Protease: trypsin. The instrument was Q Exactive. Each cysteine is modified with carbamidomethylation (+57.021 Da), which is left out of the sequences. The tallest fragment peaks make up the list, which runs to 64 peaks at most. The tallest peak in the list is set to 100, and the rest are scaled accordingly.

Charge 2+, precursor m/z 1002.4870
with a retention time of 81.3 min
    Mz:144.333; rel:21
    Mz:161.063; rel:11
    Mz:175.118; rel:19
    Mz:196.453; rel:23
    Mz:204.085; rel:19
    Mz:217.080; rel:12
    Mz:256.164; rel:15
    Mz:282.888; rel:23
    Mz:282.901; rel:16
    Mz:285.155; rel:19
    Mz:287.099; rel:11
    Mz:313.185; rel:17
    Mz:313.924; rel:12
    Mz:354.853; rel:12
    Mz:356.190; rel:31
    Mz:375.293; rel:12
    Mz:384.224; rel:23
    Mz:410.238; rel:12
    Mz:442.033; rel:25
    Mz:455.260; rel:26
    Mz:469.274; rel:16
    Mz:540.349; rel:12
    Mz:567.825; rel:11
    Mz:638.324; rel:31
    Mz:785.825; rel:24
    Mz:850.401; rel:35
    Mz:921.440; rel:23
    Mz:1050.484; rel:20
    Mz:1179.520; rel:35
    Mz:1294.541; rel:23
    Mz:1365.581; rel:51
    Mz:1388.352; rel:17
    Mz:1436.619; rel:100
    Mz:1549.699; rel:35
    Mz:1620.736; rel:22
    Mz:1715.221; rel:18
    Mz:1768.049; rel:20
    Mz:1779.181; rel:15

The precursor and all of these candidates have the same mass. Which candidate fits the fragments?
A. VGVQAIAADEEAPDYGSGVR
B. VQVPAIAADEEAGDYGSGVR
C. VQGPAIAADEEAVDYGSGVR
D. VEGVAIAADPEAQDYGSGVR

A
Ion types: b and y; matched: 14 for A, 2 for B, 3 for C and 2 for D.

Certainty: 99%
Peak assignments:
ion	m/z
y1	175.12
b3	256.16
GVQ internal	285.16
QAI internal	313.19
GVQA internal	356.19
b4	384.22
b5	455.26
y6	638.32
y8	850.40
y9	921.44
y10	1050.48
y11	1179.52
y12	1294.54
y13	1365.58
y14	1436.62
y15	1549.70
y16	1620.74